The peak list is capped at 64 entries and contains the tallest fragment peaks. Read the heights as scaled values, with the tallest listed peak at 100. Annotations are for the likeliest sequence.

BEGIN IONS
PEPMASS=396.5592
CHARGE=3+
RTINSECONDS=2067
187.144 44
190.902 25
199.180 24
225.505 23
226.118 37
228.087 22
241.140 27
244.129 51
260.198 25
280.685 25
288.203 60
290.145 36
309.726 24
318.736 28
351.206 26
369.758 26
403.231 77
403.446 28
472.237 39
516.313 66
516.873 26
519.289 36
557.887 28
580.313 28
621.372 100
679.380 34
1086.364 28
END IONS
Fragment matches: {"b2-H2O": 226.12, "b2": 244.13, "y2": 290.15, "y3": 403.23, "b4": 472.24, "y4": 516.31}
Match: KDVEVTLIDR
Estimated probability: 99%
Modified residues: none; Formula: C51H90N14O18; Calculated mass: 1186.6558 Da; Precursor mass error: +0.0 ppm; Intensity explained: 31%; Protein: NADH:ubiquinone reductase (non-electrogenic) (ndh, Q8KFF8); Position in protein: 25-34; Organism: Chlorobaculum tepidum; Neutral mass: 1186.656 Da; Residues the ladder does not order: K1-D2, V3-E4, V5-T6, D9-R10

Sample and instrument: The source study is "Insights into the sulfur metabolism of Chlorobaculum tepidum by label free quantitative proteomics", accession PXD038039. The sample was taken from Chlorobaculum tepidum TLS. The peptides come from proteins digested with trypsin. Precursors were fragmented using HCD.